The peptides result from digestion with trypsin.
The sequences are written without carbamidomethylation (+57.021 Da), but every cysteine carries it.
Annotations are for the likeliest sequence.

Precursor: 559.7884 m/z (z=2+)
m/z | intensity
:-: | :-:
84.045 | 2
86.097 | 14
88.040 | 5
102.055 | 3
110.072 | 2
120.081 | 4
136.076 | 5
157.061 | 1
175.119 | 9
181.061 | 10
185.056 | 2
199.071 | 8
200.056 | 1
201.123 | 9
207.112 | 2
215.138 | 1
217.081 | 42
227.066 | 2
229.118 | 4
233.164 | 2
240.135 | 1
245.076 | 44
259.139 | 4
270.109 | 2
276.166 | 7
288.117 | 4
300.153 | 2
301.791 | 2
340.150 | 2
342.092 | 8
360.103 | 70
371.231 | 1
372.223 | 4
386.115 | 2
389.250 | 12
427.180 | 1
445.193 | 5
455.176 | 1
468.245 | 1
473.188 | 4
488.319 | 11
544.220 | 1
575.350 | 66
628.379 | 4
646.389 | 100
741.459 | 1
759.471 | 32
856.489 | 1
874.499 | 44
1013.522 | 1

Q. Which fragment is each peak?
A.
- y1+ +R, 175.12
- y2+ +T, 276.17
- y3+ +L, 389.25
- y4+ +V, 488.32
- y5+ +S, 575.35
- y6+ +A, 646.39
- y7+ +L, 759.47
- y8+ +D, 874.50
- b2+ +DE, 245.08
- b3+ +D, 360.10
- b4+ +L, 473.19
- b5+ +A, 544.22
- y2-NH3+, 259.14
- y3-NH3+, 372.22
- y6-H2O+, 628.38
- y7-H2O+, 741.46
- y7-H2O++, 371.23
- y8-H2O+, 856.49
- b2-H2O+, 227.07
- b3-H2O+, 342.09
- b4-H2O+, 455.18
- a1+, 88.04
- a2+, 217.08
- a4+, 445.19
- int. DL-CO, 201.12
- int. LT, 215.14
- int. DL, 229.12
- int. DLA, 300.15
- E-H2O immonium, 84.05
- L/I immonium, 86.10
- E immonium, 102.06

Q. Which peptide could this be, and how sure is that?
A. DEDLASVLTR (0.99)

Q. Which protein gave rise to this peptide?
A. RNA helicase (SMACR_05246, A0A8S8ZUH8), residues 526 to 535.

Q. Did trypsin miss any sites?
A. Missed sites: 0.

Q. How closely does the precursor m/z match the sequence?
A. The theoretical m/z is 559.7880, which gives an error of +0.7 ppm.

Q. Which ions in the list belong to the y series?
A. y1, y2, y3, y4, y5, y6, y7 and y8.